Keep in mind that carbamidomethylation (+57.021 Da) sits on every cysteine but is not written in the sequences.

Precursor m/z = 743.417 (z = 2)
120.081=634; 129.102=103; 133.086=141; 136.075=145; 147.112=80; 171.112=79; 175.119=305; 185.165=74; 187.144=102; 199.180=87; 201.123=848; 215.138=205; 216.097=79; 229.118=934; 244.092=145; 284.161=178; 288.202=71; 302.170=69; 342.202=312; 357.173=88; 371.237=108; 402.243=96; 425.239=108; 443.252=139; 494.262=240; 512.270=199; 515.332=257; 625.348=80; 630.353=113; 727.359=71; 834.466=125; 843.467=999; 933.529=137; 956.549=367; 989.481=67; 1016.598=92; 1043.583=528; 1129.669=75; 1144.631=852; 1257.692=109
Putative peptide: DIITSIVNDLNIR (99%)
Modified residues: none; Theoretical neutral mass: 1484.8199 Da; Protein match: Collagen alpha-5(VI) chain (COL6A5, A8TX70); Position in protein: 1779-1791; Organism: Homo sapiens; Observed mass: 1484.819 Da; Order not shown by the fragments: D1-I2, V7-N8
Annotated peaks:
- y1, 175.119
- internal IT-CO, 187.144
- a2, 201.123
- internal IT, 215.138
- b2, 229.118
- internal ITS-H2O, 284.161
- y2, 288.202
- internal ITS, 302.170
- b3, 342.202
- y3, 402.243
- b4-H2O, 425.239
- b4, 443.252
- b5-H2O, 512.270
- y4, 515.332
- b6-H2O, 625.348
- y5, 630.353
- y7, 843.467
- y8, 956.549
- y9, 1043.583
- y10, 1144.631

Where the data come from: Species of origin: Homo sapiens. Conditions of this sample: material: colon mucosal biopsy (sigmoid colon); clinical group: healthy; treatment: formalin-fixed paraffin-embedded; time: 30 min at room temperature before stabilization; method: label-free nanoLC-MS/MS, Q Exactive Plus, positive HCD. The proteins were cleaved with trypsin. Fragmentation was done with HCD.